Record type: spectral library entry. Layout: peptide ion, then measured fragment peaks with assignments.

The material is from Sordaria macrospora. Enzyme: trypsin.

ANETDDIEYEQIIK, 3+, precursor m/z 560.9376
120.081  6
129.102  10 (y1-H2O+)
130.086  19 (y1-NH3+)
136.076  48 (immonium Y)
141.066  6
147.113  27 (y1+)
169.061  9 (b2-NH3+)
186.087  19 (b2+)
201.124  5
214.154  4 (internal-QI-CO)
240.098  6 (internal-EQ-H2O)
242.149  4 (internal-QI)
244.092  7 (internal-NE)
247.107  11
258.108  10 (internal-EQ)
260.196  19 (y2+)
265.117  8 (internal-EY-CO)
275.102  7 (internal-EY-H2O)
293.113  11 (internal-EY)
298.103  6 (b3-NH3+)
315.130  13 (b3+)
328.113  5
332.107  8 (internal-TDD)
353.182  5 (internal-EQI-H2O)
371.192  5 (internal-EQI)
373.280  11 (y3+)
397.134  4
399.151  6 (b4-NH3+)
404.145  7
416.176  6 (b4+)
421.170  34 (internal-YEQ)
425.129  5
443.140  12
461.152  8 (internal-ETDD)
483.328  5 (y4-H2O+)
484.318  9 (y4-NH3+)
501.340  20 (y4+)
506.259  6
514.181  6 (b5-NH3+)
531.202  5 (b5+)
534.255  15 (internal-YEQI)
550.214  7 (internal-EYEQ)
575.189  4
593.182  5
611.193  12
612.370  8 (y5-H2O+)
628.221  8 (b6-H2O+)
629.208  13 (b6-NH3+)
630.382  43 (y5+)
645.280  5
646.231  34 (b6+)
647.340  4
663.290  7
714.290  4
724.273  5
731.320  4 (a7+)
741.298  4 (b7-H2O+)
742.287  11 (b7-NH3+)
759.317  8 (b7+)
793.444  100 (y6+)
871.330  5 (b8-NH3+)
904.475  25 (y7-H2O+)
922.488  56 (y7+)
1063.395  12
Match confidence: 99%

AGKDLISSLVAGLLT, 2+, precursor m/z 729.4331
110.952  3
120.066  7 (y1+)
120.081  4
126.475  3
126.496  5
126.513  7
129.102  20
143.118  4 (internal-VA-CO)
148.217  3
171.112  7 (internal-VA)
186.124  3 (internal-GK)
199.139  3
199.181  6 (internal-LI-CO)
201.123  5 (internal-IS)
215.139  27 (y2-H2O+)
225.742  3
227.174  4 (internal-LI)
233.149  54 (y2+)
242.150  22 (internal-AGL)
257.159  3 (b3+)
257.914  3
270.146  4 (internal-ISS-H2O)
284.196  8 (internal-LVA)
288.155  4 (internal-ISS)
301.850  2
313.224  4
327.241  5
352.680  4
355.234  8 (internal-AGLL)
371.221  4
372.188  12 (b4+)
385.245  7 (y4-H2O+)
387.225  4 (internal-SSLV)
410.238  4
434.248  4 (b9-H2O++)
456.283  9 (y5-H2O+)
457.277  2 (a5+)
485.270  27 (b5+)
523.330  6
553.335  4
570.359  8 (a6+)
598.356  50 (b6+)
599.368  9
628.365  7
655.373  6
685.398  8 (b7+)
726.406  7
741.442  6
754.421  5 (b8-H2O+)
768.456  7
772.417  7 (b8+)
867.493  7 (b9-H2O+)
871.488  6
885.511  26 (b9+)
984.567  20 (b10+)
999.549  30
999.755  4
1037.568  5
1055.612  16 (b11+)
1076.635  5
1112.632  100 (b12+)
1225.719  48 (b13+)
Match confidence: 99%